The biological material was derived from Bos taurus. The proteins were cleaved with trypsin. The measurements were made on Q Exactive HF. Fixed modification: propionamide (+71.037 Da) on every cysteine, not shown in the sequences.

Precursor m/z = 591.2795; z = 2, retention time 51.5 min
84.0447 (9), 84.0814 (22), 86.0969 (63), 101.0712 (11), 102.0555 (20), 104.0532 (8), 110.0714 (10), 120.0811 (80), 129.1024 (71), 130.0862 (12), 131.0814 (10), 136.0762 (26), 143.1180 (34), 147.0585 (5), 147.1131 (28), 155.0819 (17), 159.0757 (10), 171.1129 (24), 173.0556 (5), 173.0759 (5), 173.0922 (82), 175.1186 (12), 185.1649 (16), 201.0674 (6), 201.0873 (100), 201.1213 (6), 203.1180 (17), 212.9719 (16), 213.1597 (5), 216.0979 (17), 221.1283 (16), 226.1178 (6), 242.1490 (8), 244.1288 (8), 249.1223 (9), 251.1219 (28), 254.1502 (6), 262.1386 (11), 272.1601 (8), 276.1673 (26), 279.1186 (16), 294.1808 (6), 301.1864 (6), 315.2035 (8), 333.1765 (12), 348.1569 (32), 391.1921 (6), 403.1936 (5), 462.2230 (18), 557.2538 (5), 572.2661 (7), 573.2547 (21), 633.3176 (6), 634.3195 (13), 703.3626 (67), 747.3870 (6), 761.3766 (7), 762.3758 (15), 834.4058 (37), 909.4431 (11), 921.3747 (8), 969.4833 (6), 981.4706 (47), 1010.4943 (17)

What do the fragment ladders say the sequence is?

Precursor at m/z 591.2795 and 2+, hence neutral mass 1180.544 Da.

Reading from the C-terminal end, the y series starts at water plus a proton (19.018):
y1 147.1131: +128.0953 = K
y2 262.1386: +115.0255 = D
y3 333.1765: +71.0379 = A
y4 462.2230: +129.0465 = E
y6 703.3626: +241.1396 = a gap consistent with L/I + Q
y7 834.4058: +131.0432 = M
y8 981.4706: +147.0648 = F
From: last y ion; to: whole peptide (MH+); difference: 200.08 = a gap consistent with A + E

b ions, from the N-terminus, starting at a proton (1.007):
b2 201.0873: +200.0800 = a gap consistent with A + E
b3 348.1569: +147.0696 = F

These singly charged ions give only part of the sequence: [200.0800 Da]FM[241.1396 Da]EADK.

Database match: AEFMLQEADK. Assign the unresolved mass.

200.0800 = AE (calculated 200.080)
241.1396 = LQ (calculated 241.143)
Calculated mass 1180.543 Da; observed 1180.544 Da.

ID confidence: secure
Interpreted peaks: 84.0447 [immonium E-H2O], 84.0814 [immonium K-NH3], 86.0969 [immonium L/I], 101.0712 [immonium Q], 102.0555 [immonium E], 104.0532 [immonium M], 120.0811 [immonium F], 129.1024 [y1-H2O], 130.0862 [y1-NH3], 147.1131 [y1], 173.0922 [a2], 201.0873 [b2], 242.1490 [LQ internal], 244.1288 [y2-H2O], 251.1219 [FM-CO internal], 262.1386 [y2], 279.1186 [FM internal], 333.1765 [y3], 348.1569 [b3], 462.2230 [y4], 572.2661 [y5-H2O], 573.2547 [y5-NH3], 703.3626 [y6], 834.4058 [y7], 981.4706 [y8]
Apparently also in the isolation window: AVTFQELDTR (2+, m/z 590.30): 171.1129 [b2], 175.1186 [y1], 272.1601 [b3], 276.1673 [y2], 391.1921 [y3], 633.3176 [y5], 761.3766 [y6]